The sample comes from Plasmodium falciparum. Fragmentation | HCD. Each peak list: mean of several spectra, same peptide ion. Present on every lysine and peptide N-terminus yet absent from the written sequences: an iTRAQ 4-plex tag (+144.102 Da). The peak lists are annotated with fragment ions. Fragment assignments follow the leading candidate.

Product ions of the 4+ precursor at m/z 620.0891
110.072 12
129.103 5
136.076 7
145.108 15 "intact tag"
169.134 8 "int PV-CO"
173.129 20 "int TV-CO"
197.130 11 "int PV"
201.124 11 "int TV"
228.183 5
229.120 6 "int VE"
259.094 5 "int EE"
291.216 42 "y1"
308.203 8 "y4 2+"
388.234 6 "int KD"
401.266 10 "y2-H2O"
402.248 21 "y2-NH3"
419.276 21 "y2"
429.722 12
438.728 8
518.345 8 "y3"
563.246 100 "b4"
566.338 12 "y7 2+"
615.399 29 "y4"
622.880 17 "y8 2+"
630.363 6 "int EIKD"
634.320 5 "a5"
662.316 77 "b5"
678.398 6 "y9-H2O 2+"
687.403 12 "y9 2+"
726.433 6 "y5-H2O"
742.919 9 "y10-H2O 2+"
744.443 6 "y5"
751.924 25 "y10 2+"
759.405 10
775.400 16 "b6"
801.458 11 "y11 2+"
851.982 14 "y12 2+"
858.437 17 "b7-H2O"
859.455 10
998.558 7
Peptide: SESDVITVEEIKDEPVQK - secure
Calculated mass: 2476.3274 Da | Matched intensity: 88% | Backbone bonds with an ion: 13 of 17 | Order taken from the database: S1-D4, K12-D13